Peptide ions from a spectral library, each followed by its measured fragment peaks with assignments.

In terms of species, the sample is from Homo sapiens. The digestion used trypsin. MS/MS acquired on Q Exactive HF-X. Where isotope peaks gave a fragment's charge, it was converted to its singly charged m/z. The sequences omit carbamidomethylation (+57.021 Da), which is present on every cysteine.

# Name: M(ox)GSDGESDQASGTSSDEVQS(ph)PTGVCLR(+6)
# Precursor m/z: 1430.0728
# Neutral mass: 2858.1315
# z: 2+
mz 204.086 abund 10;
mz 294.224 abund 5 "y2";
mz 366.140 abund 6;
mz 454.254 abund 42 "y3";
mz 529.191 abund 7 "b6-CH4SO";
mz 553.323 abund 8 "y4";
mz 575.178 abund 6 "b6-H2O";
mz 593.187 abund 8 "b6";
mz 610.344 abund 29 "y5";
mz 711.392 abund 9 "y6";
mz 731.246 abund 6 "b8-CH4SO";
mz 777.239 abund 5 "b8-H2O";
mz 795.244 abund 12 "b8";
mz 808.444 abund 100 "y7";
mz 868.490 abund 7;
mz 877.468 abund 28 "y8-H3PO4";
mz 905.299 abund 6 "b9-H2O";
mz 912.334 abund 6;
mz 923.306 abund 8 "b9";
mz 930.338 abund 8;
mz 957.434 abund 6 "y8-H2O";
mz 975.444 abund 15 "y8";
mz 976.332 abund 8 "b10-H2O";
mz 987.514 abund 6;
mz 988.503 abund 8;
mz 994.344 abund 16 "b10";
mz 1005.526 abund 44 "y9-H3PO4";
mz 1063.367 abund 10 "b11-H2O";
mz 1081.375 abund 6 "b11";
mz 1085.493 abund 8 "y9-H2O";
mz 1086.480 abund 13 "y9-NH3";
mz 1104.605 abund 16 "y10-H3PO4";
mz 1202.574 abund 12 "y10";
mz 1221.426 abund 5 "b13-H2O";
mz 1233.644 abund 8 "y11-H3PO4";
mz 1313.618 abund 5 "y11-H2O";
mz 1331.607 abund 8 "y11";
mz 1348.657 abund 7 "y12-H3PO4";
mz 1435.696 abund 16 "y13-H3PO4";
mz 1446.638 abund 9 "y12";
mz 1522.727 abund 25 "y14-H3PO4";
mz 1528.535 abund 7 "b16";
mz 1533.667 abund 13 "y13";
mz 1620.710 abund 20 "y14";
mz 1623.778 abund 6 "y15-H3PO4";
mz 1657.594 abund 6 "b17";
mz 1680.793 abund 27 "y16-H3PO4";
mz 1721.735 abund 8 "y15";
mz 1738.651 abund 5 "b18-H2O";
mz 1767.841 abund 23 "y17-H3PO4";
mz 1768.818 abund 17;
mz 1778.787 abund 14 "y16";
mz 1838.882 abund 12 "y18-H3PO4";
mz 1839.855 abund 7;
mz 1865.825 abund 19 "y17";
mz 1866.783 abund 10;
mz 1936.819 abund 10;
mz 1949.895 abund 5;
mz 2081.932 abund 5 "y20-H3PO4";
mz 2169.016 abund 5;
mz 2679.158 abund 6;
mz 2725.137 abund 7;
mz 2742.173 abund 12;
mz 2760.173 abund 23
//
Posterior probability: 98%